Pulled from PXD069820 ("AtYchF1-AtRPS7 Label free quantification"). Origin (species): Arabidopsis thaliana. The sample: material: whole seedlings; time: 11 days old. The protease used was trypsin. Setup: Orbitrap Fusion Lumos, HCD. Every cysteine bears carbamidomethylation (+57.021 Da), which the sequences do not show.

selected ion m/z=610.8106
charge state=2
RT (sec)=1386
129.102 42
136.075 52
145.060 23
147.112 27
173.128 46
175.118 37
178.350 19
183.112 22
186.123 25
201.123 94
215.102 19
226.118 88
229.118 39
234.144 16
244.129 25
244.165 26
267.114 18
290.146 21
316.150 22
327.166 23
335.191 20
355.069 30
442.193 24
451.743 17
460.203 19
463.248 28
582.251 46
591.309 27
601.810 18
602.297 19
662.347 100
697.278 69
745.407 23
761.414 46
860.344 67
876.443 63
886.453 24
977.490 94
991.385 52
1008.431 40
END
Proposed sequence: [+43.0058]-TVTDVAQQTSK
Probability correct: 90%
Modifications: carbamylation on the N-terminus | Formula: C49H85N15O21 | Calculated mass: 1219.6044 Da | Mass error: +1.8 ppm | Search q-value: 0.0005 | Neutral mass: 1219.607 Da | Order not shown by the fragments: none
Fragment matches: y1 = 147.112, y2 = 234.144, y3 = 335.191, y4 = 463.248, y5 = 591.309, y6 = 662.347, y7 = 761.414, y8 = 876.443, y9 = 977.490, b1 = 145.060, b2 = 244.129, b4 = 460.203, y1-H2O = 129.102, b2-H2O = 226.118, b3-H2O = 327.166, b4-H2O = 442.193, precursor-H2O++ = 601.810, precursor-NH3++ = 602.297, internal VT-CO = 173.128, internal VT-H2O = 183.112, internal VT = 201.123, internal DV = 215.102, internal VTD = 316.150